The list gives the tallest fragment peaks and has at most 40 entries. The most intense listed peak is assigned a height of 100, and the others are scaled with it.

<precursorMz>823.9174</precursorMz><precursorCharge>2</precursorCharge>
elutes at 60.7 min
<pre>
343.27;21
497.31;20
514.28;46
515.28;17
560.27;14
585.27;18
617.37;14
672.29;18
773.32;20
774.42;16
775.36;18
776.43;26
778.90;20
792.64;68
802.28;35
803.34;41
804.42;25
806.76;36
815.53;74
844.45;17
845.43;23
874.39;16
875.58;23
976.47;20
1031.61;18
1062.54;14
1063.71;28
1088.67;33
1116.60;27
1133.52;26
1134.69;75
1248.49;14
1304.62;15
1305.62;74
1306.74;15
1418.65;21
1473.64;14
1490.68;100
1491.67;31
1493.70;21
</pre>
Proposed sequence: (tmt)-LGC(cam)GWATSAPGNAR
Posterior probability: 0.99
Modified residues: a TMT 6/10/11-plex tag on the N-terminus and carbamidomethylation on C3
Formula: C67[13C]4H112N21[15N]O21S
Theoretical neutral mass: 1645.8198 Da
Mass error: +0.3 ppm
Explained intensity: 31%
Organism: Homo sapiens
Termini: one end was not made by the enzyme
Stretches of unproven order: G2-C3, P10-R14
Peak assignments:
  514.28 y5
  585.27 y6
  672.29 y7
  773.32 y8
  844.45 y9
  1304.62 y13
  343.27 b1
  560.27 b3
  617.37 b4
  803.34 b5
  874.39 b6
  1062.54 b8
  1133.52 b9
  497.31 y5-NH3
  775.36 a5
  515.28 y5 M+1
  804.42 b5 M+1

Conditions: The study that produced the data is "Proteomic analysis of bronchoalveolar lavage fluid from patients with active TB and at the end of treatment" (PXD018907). This one is from Homo sapiens. Recorded for this sample: material: bronchoalveolar lavage fluid supernatant; mixed groups: active TB pretreatment and end of treatment in one TMT set; extract: albumin and IgG depleted, C18 StageTip fractionated peptides; fraction: fraction 6. The peptides come from proteins digested with trypsin. Acquired on Orbitrap Fusion Lumos with CID. Low-resolution MS/MS; allow 0.5 m/z on fragment masses.